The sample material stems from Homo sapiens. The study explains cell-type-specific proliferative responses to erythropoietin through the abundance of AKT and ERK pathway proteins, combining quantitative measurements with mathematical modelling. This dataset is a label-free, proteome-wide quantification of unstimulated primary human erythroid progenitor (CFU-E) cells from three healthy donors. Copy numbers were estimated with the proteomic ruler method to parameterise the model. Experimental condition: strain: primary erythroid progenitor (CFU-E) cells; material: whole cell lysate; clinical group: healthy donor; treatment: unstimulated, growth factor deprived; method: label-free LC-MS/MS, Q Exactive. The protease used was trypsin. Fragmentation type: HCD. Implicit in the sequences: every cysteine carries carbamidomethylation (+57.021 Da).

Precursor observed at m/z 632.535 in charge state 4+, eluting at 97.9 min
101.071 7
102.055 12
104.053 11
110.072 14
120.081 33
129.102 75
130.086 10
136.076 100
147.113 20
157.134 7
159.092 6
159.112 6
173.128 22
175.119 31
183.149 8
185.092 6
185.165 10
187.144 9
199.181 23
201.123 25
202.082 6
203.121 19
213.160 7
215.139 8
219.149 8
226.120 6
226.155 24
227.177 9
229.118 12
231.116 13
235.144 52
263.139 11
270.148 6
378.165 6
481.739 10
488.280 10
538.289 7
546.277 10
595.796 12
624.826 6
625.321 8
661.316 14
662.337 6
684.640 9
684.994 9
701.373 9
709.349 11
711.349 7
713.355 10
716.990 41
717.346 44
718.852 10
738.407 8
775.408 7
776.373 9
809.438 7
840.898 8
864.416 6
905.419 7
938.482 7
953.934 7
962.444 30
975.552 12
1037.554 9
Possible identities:
- VYDPKNEEDDMVEMEEERLR selected as M+1 [90%]
Modifications: none
Formula: C104H164N28O41S2
Calculated monoisotopic mass: 2525.1050 Da
Bond coverage: 7 of 19
Protein match: Nucleobindin-2 (NUCB2, P80303)
Species: Homo sapiens
Neutral mass: 2526.111 Da (M+1 peak)
Order taken from the database: V1-Y2, K5-D10, V12-E13, M14-L19
Peaks accounted for:
101.071 7 ?
102.055 12 E immonium
104.053 11 M immonium
110.072 14 ?
120.081 33 ?
129.102 75 ?
130.086 10 ?
136.076 100 Y immonium
147.113 20 ?
157.134 7 ?
159.092 6 ?
159.112 6 ?
173.128 22 ?
175.119 31 y1+
183.149 8 ?
185.092 6 ?
185.165 10 ?
187.144 9 ?
199.181 23 ?
201.123 25 ?
202.082 6 ?
203.121 19 ?
213.160 7 ?
215.139 8 ?
219.149 8 ?
226.120 6 ?
226.155 24 ?
227.177 9 ?
229.118 12 ?
231.116 13 ?
235.144 52 a2+
263.139 11 b2+
270.148 6 ?
378.165 6 b3+
481.739 10 y7++
488.280 10 ?
538.289 7 ?
546.277 10 ?
595.796 12 y9++
624.826 6 ?
625.321 8 ?
661.316 14 y10++
662.337 6 ?
684.640 9 y16+++
684.994 9 ?
701.373 9 ?
709.349 11 ?
711.349 7 ?
713.355 10 ?
716.990 41 y17+++
717.346 44 ?
718.852 10 ?
738.407 8 ?
775.408 7 ?
776.373 9 ?
809.438 7 ?
840.898 8 ?
864.416 6 ?
905.419 7 ?
938.482 7 ?
953.934 7 ?
962.444 30 ?
975.552 12 ?
1037.554 9 ?